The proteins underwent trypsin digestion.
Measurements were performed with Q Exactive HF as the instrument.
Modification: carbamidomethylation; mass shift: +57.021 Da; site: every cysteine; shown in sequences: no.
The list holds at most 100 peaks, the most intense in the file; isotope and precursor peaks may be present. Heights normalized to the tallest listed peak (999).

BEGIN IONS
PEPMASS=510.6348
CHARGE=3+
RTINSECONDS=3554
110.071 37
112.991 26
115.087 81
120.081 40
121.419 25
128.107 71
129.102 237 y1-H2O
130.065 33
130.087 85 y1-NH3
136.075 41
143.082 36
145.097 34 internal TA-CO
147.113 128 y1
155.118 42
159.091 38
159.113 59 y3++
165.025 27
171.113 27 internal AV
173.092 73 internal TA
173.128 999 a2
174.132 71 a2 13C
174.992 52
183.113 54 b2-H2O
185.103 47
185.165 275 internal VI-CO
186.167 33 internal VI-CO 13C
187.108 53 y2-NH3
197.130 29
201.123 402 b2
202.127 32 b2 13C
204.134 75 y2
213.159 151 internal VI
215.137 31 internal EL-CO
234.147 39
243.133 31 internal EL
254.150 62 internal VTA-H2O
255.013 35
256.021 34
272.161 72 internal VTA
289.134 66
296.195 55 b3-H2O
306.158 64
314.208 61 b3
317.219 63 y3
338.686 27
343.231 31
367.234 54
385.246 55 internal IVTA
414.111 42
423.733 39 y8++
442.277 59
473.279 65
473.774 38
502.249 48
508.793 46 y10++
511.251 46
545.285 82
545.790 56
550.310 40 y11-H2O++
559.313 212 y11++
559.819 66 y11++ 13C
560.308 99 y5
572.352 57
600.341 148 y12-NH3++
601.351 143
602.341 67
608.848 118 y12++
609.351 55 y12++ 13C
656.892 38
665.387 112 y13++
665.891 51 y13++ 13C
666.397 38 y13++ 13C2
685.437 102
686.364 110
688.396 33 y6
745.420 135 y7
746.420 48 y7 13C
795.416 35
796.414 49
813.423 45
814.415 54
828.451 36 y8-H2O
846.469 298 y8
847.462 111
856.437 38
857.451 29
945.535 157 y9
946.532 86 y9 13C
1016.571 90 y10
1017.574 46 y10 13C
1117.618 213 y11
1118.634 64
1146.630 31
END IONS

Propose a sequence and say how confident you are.
* TVIVTAVTGKNELGK, 99%

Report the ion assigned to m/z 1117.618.
m/z 1117.618 is identified as y11, representing the last 11 residues (TAVTGKNELGK), charge 1+.

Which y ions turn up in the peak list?
y1, y2, y3, y5, y6, y7, y8, y9, y10, y11, y12 and y13.

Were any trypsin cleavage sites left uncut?
1 missed: after K10.

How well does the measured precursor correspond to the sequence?
The theoretical value, m/z 510.6348, yields a relative error of +0.1 ppm.